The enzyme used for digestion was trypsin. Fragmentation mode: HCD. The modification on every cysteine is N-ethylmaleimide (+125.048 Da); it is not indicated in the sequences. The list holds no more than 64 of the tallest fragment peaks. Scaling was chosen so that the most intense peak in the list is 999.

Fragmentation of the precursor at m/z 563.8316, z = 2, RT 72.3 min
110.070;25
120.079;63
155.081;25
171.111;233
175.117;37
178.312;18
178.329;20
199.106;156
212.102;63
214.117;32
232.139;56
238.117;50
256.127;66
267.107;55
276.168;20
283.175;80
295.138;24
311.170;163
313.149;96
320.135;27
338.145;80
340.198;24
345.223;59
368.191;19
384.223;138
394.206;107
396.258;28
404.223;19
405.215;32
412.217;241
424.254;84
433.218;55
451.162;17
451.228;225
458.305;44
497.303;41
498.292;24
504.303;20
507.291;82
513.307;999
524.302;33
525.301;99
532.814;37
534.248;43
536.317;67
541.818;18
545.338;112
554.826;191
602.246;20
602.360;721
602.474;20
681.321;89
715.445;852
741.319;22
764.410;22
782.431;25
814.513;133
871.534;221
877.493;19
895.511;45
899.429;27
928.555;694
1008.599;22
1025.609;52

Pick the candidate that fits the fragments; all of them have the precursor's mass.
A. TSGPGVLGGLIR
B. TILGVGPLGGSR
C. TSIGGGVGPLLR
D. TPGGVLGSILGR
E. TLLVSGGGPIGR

Answer: D, TPGGVLGSILGR. Count the b and y ions that match: 4 for A, 3 for B, 3 for C, 19 for D and 7 for E.

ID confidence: secure
Assignments:
m/z 175.117: y(1)
m/z 232.139: y(2)
m/z 345.223: y(3)
m/z 458.305: y(4)
m/z 545.338: y(5)
m/z 602.360: y(6)
m/z 715.445: y(7)
m/z 814.513: y(8)
m/z 871.534: y(9)
m/z 928.555: y(10)
m/z 1025.609: y(11)
m/z 513.307: y(11)^2
m/z 199.106: b(2)
m/z 256.127: b(3)
m/z 313.149: b(4)
m/z 412.217: b(5)
m/z 525.301: b(6)
m/z 782.431: b(9)
m/z 895.511: b(10)
m/z 504.303: y(11)-H2O^2
m/z 238.117: b(3)-H2O
m/z 295.138: b(4)-H2O
m/z 394.206: b(5)-H2O
m/z 507.291: b(6)-H2O
m/z 171.111: a(2)
m/z 384.223: a(5)
m/z 497.303: a(6)
m/z 554.826: prec-H2O^2
m/z 155.081: int PG
m/z 212.102: int PGG
m/z 214.117: int GGV
m/z 311.170: int PGGV
m/z 424.254: int PGGVL